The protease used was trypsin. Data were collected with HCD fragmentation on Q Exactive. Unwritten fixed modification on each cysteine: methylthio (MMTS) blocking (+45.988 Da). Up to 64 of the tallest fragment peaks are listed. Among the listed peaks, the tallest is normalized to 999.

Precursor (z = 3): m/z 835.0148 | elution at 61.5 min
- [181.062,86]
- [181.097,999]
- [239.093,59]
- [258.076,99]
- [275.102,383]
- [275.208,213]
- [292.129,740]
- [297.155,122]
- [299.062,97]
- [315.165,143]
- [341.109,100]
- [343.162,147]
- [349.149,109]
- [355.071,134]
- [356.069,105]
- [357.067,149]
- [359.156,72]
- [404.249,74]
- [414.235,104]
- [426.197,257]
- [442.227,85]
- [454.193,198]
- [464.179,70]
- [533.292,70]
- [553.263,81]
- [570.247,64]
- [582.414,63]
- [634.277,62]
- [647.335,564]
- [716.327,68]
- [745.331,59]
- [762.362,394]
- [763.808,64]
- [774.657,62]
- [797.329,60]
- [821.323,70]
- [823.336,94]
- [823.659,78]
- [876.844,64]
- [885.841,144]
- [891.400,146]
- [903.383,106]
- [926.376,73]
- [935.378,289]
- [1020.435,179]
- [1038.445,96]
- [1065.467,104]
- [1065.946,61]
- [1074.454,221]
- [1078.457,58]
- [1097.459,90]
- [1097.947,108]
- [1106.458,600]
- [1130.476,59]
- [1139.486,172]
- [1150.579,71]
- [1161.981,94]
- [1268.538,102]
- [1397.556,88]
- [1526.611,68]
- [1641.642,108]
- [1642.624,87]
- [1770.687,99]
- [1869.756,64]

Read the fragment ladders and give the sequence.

From precursor m/z 835.0148 and charge 3+, the neutral mass comes to 2502.023 Da.

y ions in order from the C-terminus, measured from water plus a proton (19.018):
y2 275.208: +256.190 = a mass that would fit K + K
y3 404.249: +129.041 = E
y4 533.292: +129.043 = E
y5 647.335: +114.043 = N
y6 762.362: +115.027 = a mass that would fit D
y7 891.400: +129.038 = E
y8 1038.445: +147.045 = M(+15.99)
y9 1139.486: +101.041 = T
y10 1268.538: +129.052 = E
y12 1526.611: +258.073 = a mass that would fit E + E
y13 1641.642: +115.031 = D
y14 1770.687: +129.045 = E
y15 1869.756: +99.069 = V
Mass difference, last y ion to MH+: 633.27 = residues not identified by this step

b-ion series, N-terminus onward, starting at 1.007 (a proton):
b2 292.129: +291.122 = a mass that would fit Q + Y
b3 349.149: +57.020 = G
b4 464.179: +115.030 = D
b6 634.277: +170.098 = a mass that would fit A + V, or G + L/I
b(n) 1106.458: +472.181 = residues not identified by this step

From b 1106.458, y 1526.611 and the neutral mass: 129.03 = E
From b 1106.458, y 1268.538 and the neutral mass: 129.04 = E

Result: [291.122]GD[170.098]VEDEEETM[Oxidation]E[115.027]NEE[256.190], incomplete where a mass is shown.

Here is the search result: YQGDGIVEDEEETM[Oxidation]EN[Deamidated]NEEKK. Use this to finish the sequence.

Gap 291.122 -> YQ (291.122)
Gap 170.098 -> GI (170.106)
Gap 115.027 -> N[Deamidated] (115.027)
Gap 256.190 -> KK (256.190)
Calculated mass 2502.023 Da; observed 2502.023 Da.

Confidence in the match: 0.85
Alternatives: YQGDGIVEDEEETM[Oxidation]ENN[Deamidated]EEKK, 0.10
Explained peaks (best match):
292.129: b2
1106.458: b10
647.335: y5
762.362: y6
275.102: b2-NH3
935.378: y15²⁺
275.208: y2
1020.435: y17²⁺
1139.486: y9
343.162: internal GDGI
891.400: y7
885.841: y14²⁺
315.165: y5-H2O²⁺
349.149: b3
1641.642: y13
1097.947: y19-NH3²⁺
903.383: y15-CH4SO²⁺
1268.538: y10
1770.687: y14
1038.445: y8
1161.981: y20-NH3²⁺
1097.459: y19-H2O²⁺
1397.556: y11
404.249: y3
926.376: y15-H2O²⁺
821.323: y13²⁺
464.179: b4
533.292: y4
1526.611: y12
716.327: b7-NH3
763.808: y12²⁺
1869.756: y15
876.844: y14-H2O²⁺
570.247: y9²⁺
634.277: b6
745.331: y6-NH3